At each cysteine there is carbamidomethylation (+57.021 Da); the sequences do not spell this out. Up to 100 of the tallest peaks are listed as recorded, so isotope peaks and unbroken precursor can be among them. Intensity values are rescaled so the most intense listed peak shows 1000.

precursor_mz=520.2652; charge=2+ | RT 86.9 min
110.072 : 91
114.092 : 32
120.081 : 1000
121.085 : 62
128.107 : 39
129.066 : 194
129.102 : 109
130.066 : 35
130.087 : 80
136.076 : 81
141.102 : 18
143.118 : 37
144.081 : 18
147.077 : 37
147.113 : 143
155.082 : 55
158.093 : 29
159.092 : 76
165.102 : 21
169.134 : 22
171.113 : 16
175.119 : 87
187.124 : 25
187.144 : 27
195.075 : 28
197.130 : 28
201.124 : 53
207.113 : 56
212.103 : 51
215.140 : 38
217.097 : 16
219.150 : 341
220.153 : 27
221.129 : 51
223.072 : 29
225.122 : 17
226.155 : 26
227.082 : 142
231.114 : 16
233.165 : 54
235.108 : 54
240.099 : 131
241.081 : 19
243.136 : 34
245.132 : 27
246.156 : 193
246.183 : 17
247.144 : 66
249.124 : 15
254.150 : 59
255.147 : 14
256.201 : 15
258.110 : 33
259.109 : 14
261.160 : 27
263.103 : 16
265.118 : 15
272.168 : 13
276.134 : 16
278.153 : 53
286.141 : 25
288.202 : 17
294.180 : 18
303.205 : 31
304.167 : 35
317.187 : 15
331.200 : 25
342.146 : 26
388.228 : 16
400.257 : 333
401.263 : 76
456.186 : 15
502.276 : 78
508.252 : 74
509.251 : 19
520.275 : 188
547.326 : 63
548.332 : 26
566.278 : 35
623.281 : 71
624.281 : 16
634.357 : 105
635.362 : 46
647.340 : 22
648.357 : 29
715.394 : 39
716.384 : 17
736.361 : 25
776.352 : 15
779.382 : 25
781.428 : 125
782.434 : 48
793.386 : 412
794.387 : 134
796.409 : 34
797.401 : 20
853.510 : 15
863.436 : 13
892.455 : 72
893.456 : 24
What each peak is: 175.119 is y1 | 246.156 is y2 | 508.252 is y4 | 623.281 is y5 | 736.361 is y6 | 793.386 is y7 | 892.455 is y8 | 247.144 is b2 | 304.167 is b3 | 158.093 is y1-NH3 | 219.150 is a2 | 143.118 is GL-CO internal | 171.113 is GL internal | 235.108 is DF-CO internal | 263.103 is DF internal | 286.141 is GLD internal | 120.081 is imm F | 121.085 is imm F isotope | 220.153 is a2 isotope | 509.251 is y4 isotope | 624.281 is y5 isotope | 794.387 is y7 isotope | 893.456 is y8 isotope
Peptide: FVGLDFDAR [very strong]
Cleavages seen: 7 of 8
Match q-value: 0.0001
Measured neutral mass: 1038.516 Da
Order taken from the database: F6-D7

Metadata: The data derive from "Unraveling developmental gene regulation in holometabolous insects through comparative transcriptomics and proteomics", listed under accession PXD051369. The sample was taken from Bombyx mori. The sample: material: whole animal; time: pupa, day 3 post-pupation; stage: pupa. Cleavage enzyme: trypsin. Instrument: Orbitrap Exploris 480; fragmentation: HCD.